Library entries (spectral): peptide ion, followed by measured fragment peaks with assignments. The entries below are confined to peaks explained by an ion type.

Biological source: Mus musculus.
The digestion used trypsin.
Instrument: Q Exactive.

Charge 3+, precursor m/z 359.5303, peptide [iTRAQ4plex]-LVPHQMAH
101.071=6.76 immonium Q;
110.071=100.00 immonium H;
145.108=16.21 intact tag;
156.077=61.28 y1;
207.124=9.42 int(PH-CO);
209.103=6.90 y2-H2O;
227.114=15.76 y2;
230.198=8.56 a1;
232.111=2.14 int(QM-CO);
235.119=7.00 int(PH);
258.193=22.46 b1;
260.106=2.47 int(QM);
266.124=3.64 int(HQ);
296.190=4.73 b4++;
329.266=2.80 a2;
331.143=2.47 int(QMA);
351.705=1.39 b5-NH3++;
357.261=23.97 b2;
363.176=2.40 int(PHQ);
397.165=1.45 int(HQM);
454.315=2.21 b3;
468.202=3.13 y4-H2O;
469.184=3.95 y4-NH3;
563.378=2.28 a4;
591.373=5.01 b4
Confidence in the match: 99%

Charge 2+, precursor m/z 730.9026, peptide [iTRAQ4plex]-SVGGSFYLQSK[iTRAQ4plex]
120.080=8.54 immonium F;
136.076=25.98 immonium Y;
145.109=92.76 intact tag;
204.146=25.82 a1;
232.141=86.48 b1;
242.150=8.21 int(LQ);
291.214=86.60 y1;
303.213=12.49 a2;
331.210=22.04 b2;
360.236=7.77 a3;
378.247=100.00 y2;
388.231=18.78 b3;
445.252=18.28 b4;
488.296=19.23 y3-H2O;
489.277=43.89 y3-NH3;
504.289=10.54 a5;
506.305=36.09 y3;
514.275=26.29 b5-H2O;
532.286=33.48 b5;
619.389=46.18 y4;
651.359=15.81 a6;
661.342=22.00 b6-H2O;
679.352=32.61 b6;
782.453=36.37 y5;
814.419=17.08 a7;
842.417=30.74 b7;
929.526=14.13 y6;
955.501=9.80 b8;
1016.554=11.51 y7;
1073.570=12.01 y8;
1083.556=7.82 b9;
1130.596=36.51 y9;
1229.667=16.40 y10
Confidence in the match: 99%

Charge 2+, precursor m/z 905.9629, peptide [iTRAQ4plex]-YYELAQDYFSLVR
120.081=35.81 immonium F;
136.076=37.07 immonium Y;
145.109=83.36 intact tag;
158.092=11.13 y1-NH3;
173.128=7.23 int(SL-CO);
175.119=91.76 y1;
200.103=9.42 int(AQ);
201.123=10.99 int(SL);
244.093=13.37 int(QD);
257.161=14.86 y2-NH3;
265.118=7.76 int(YE-CO);
274.187=11.61 y2;
280.178=28.93 a1;
293.113=10.47 int(YE);
308.172=74.38 b1;
315.129=20.33 int(AQD);
380.159=10.81 int(YFS-H2O);
398.168=7.55 int(YFS);
407.156=8.45 int(QDY);
443.241=6.91 a2;
471.233=21.99 b2;
474.305=11.84 y4;
572.284=28.27 a3;
600.279=100.00 b3;
621.374=12.67 y5;
713.363=32.62 b4;
767.413=7.24 y6-NH3;
784.438=85.85 y6;
899.461=23.81 y7;
1010.497=6.75 y8-NH3;
1027.512=25.82 y8;
1098.558=50.82 y9;
1211.642=29.00 y10;
1340.682=16.48 y11;
1503.752=29.78 y12
Confidence in the match: 99%

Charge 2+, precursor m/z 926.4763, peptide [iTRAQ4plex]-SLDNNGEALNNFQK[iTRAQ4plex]
120.081=15.06 immonium F;
145.109=79.38 intact tag;
204.146=25.99 a1;
229.093=10.92 int(NN);
232.141=79.54 b1;
262.118=10.11 int(NF);
274.187=17.25 y1-NH3;
291.215=100.00 y1;
317.231=15.29 a2;
345.225=31.34 b2;
401.263=21.07 y2-H2O;
402.244=44.71 y2-NH3;
419.273=36.44 y2;
460.252=99.62 b3;
566.341=45.68 y3;
574.296=37.57 b4;
660.343=13.55 a5;
663.358=12.56 y4-NH3;
680.384=30.08 y4;
688.338=23.01 b5;
745.362=19.09 b6;
777.405=20.11 y5-NH3;
794.427=36.76 y5;
846.403=14.57 a7;
857.376=25.99 b7-NH3;
874.405=46.91 b7;
907.512=35.23 y6;
928.411=12.29 b8-NH3;
945.438=27.48 b8;
978.548=14.53 y7
Confidence in the match: 99%